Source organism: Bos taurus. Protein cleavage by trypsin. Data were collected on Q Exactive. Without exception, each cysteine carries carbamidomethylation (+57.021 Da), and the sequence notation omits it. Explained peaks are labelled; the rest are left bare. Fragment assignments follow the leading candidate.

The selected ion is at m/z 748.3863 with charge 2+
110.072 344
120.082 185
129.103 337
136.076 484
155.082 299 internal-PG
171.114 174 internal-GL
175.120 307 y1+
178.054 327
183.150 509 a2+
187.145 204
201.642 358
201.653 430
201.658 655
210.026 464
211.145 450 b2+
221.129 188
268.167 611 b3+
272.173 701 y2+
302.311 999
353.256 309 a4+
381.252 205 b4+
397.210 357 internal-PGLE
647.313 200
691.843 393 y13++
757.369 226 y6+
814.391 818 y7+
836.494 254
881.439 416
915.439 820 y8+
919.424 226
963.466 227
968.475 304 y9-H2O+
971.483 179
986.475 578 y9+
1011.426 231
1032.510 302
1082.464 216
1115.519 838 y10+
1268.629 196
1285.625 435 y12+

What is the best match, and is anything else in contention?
{"LPGLEATGPQMEPR": "99%"}

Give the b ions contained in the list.
b2, b3 and b4.

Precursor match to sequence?
The m/z should be 748.3823 in theory, so the error is +5.3 ppm.

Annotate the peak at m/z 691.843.
The peak at m/z 691.843 belongs to y13++, i.e. the last 13 residues (PGLEATGPQMEPR), charge 2+.